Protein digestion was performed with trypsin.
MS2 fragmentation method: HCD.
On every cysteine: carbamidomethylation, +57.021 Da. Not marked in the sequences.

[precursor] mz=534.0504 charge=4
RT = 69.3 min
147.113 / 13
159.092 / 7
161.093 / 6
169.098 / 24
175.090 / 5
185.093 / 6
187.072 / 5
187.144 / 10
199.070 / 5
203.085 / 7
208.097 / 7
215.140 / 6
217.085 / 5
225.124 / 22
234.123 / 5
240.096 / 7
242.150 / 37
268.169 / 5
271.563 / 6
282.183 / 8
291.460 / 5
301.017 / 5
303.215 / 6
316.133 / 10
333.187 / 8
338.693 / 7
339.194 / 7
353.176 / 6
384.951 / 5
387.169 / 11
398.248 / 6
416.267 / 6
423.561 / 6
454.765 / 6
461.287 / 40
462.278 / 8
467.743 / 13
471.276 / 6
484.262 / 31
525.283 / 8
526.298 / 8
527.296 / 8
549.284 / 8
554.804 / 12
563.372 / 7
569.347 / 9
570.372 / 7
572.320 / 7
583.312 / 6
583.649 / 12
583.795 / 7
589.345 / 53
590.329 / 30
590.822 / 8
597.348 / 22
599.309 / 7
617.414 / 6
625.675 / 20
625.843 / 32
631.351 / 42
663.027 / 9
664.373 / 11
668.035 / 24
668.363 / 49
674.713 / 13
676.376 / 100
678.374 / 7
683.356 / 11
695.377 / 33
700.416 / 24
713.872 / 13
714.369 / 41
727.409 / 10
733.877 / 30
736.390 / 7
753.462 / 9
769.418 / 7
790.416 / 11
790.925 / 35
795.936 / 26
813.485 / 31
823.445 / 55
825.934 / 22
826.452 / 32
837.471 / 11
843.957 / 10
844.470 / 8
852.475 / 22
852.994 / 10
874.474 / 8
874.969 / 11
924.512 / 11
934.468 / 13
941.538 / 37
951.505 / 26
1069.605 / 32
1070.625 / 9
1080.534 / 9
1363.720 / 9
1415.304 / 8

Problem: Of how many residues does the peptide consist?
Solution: Its length is 18 residues.

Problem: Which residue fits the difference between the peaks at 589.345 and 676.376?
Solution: The step is 87.031; serine (S) has residue mass 87.032 and matches it.

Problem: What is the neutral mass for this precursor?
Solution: A neutral mass of 2132.172 Da follows from (m/z − 1.00728) × 4.

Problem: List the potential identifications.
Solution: LQSTLLREIQQFSQGTRK, probability 0.99

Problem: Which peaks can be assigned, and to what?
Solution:
m/z 147.113: y1
m/z 225.124: b2-NH3
m/z 242.150: b2
m/z 303.215: y2
m/z 338.693: y6^2+
m/z 461.287: y4
m/z 467.743: y8-NH3^2+
m/z 471.276: b8^2+
m/z 527.296: int REIQ
m/z 572.320: y5-NH3
m/z 589.345: y5
m/z 631.351: y16^3+
m/z 663.027: b17^3+
m/z 676.376: y6
m/z 795.936: y13^2+
m/z 823.445: y7
m/z 852.475: y14^2+
m/z 924.512: b8-NH3
m/z 934.468: y8-NH3
m/z 941.538: b8
m/z 951.505: y8

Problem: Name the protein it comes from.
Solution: Nucleolus and neural progenitor protein (NEPRO, Q6NW34), residues 461 to 478.

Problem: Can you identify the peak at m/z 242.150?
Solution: m/z 242.150 represents b2, namely the first 2 residues (LQ), charge 1+.